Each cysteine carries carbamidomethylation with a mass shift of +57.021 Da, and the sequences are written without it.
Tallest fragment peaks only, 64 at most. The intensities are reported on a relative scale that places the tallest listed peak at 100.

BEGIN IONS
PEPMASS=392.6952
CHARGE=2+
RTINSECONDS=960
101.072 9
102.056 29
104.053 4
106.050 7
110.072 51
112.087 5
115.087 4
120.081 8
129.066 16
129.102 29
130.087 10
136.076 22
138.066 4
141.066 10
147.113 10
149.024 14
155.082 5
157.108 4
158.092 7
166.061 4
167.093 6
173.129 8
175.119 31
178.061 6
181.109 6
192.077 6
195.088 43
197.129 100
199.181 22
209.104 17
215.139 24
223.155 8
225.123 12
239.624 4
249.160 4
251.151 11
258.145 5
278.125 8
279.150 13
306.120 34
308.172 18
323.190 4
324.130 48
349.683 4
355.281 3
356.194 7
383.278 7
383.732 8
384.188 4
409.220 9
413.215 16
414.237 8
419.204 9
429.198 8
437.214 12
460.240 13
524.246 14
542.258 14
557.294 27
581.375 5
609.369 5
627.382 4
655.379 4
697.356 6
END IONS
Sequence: ELEGHIS 0.70
Ions assigned: 102.06 -> a1, 106.05 -> y1, 110.07 -> imm. H, 215.14 -> a2, 225.12 -> b2-H2O, 306.12 -> internal EGH-H2O, 308.17 -> internal GHI, 324.13 -> internal EGH, 356.19 -> y3, 413.22 -> y4, 429.20 -> b4, 437.21 -> internal LEGH, 524.25 -> y5-H2O, 542.26 -> y5

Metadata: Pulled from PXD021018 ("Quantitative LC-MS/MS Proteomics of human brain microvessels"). The sample material stems from Homo sapiens. The sample: material: brain microvessels; extract: tryptic peptides (FASP). Proteins were subjected to digestion with trypsin. Spectra were acquired by HCD fragmentation; the instrument was Q Exactive HF.